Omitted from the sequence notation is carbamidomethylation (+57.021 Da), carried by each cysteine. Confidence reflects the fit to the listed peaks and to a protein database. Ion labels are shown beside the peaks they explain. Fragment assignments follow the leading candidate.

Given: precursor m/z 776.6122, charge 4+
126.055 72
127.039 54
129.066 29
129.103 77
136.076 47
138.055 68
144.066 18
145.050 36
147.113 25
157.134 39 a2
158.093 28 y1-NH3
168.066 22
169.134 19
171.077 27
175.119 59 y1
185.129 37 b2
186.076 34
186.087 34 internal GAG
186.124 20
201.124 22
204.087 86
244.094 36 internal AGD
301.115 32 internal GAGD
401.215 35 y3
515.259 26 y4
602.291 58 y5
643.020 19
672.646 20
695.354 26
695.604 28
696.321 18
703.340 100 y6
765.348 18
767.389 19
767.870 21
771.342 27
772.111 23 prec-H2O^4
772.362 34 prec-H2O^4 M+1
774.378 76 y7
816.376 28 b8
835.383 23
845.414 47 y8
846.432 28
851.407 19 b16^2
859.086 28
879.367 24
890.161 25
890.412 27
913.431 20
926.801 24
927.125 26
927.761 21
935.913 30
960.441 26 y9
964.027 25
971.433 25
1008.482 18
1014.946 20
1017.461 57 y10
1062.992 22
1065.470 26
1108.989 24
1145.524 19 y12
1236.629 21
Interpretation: IASDSENVAM(+15.99)DEKPVVEQGAGDAATSNPER (0.99)
Modifications: oxidation on M10; Elemental formula: C125H203N37O53S; Monoisotopic mass: 3102.4048 Da; Precursor mass error: +4.8 ppm; Cleavages seen: 13 of 29; Protein: Programmed cell death protein 4 (A0A8R2M764); Observed mass: 3102.420 Da; Order not shown by the fragments: I1-A2, S3-V8, A9-V16, E17-Q18, G19-A20, P28-E29

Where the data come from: The sample derives from Bombyx mori. Recorded for this sample: extract: HILIC glycopeptide enrichment, trypsin in-solution digest. Proteins were subjected to digestion with trypsin. The mass spectrometer used was Q Exactive HF, with HCD as the fragmentation method.